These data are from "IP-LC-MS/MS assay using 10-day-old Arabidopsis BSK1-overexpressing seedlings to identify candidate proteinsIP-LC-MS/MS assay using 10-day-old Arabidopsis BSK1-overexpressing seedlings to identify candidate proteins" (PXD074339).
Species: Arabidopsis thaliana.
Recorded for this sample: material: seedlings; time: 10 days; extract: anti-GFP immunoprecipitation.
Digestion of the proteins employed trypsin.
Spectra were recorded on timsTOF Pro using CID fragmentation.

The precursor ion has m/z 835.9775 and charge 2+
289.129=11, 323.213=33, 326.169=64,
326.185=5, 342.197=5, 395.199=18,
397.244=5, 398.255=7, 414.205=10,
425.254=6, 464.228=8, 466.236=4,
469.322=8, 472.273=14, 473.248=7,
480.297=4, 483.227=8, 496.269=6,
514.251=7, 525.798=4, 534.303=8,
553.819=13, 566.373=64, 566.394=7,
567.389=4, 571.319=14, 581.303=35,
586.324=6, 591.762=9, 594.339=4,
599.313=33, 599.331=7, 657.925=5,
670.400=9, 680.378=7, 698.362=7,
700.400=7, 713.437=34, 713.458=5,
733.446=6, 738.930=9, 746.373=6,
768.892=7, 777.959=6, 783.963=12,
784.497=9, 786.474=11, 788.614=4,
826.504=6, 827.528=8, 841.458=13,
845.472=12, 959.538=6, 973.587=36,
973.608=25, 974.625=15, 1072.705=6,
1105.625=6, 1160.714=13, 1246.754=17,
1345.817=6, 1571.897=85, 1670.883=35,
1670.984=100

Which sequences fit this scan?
{"VPEVSSVFIFPPKPK": "99%"}

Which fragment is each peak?
b(3) at 326.169; y(4) at 469.322; y(5) at 566.373; b(6)-H2O at 581.303; b(6) at 599.313; b(7) at 698.362; y(6) at 713.437; y(7) at 826.504; y(8) at 973.587; y(14) at 1571.897

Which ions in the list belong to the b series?
b3, b6 and b7.

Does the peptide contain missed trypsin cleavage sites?
There are none.

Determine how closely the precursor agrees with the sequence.
Theoretical m/z = 835.9794, thus error = -2.3 ppm.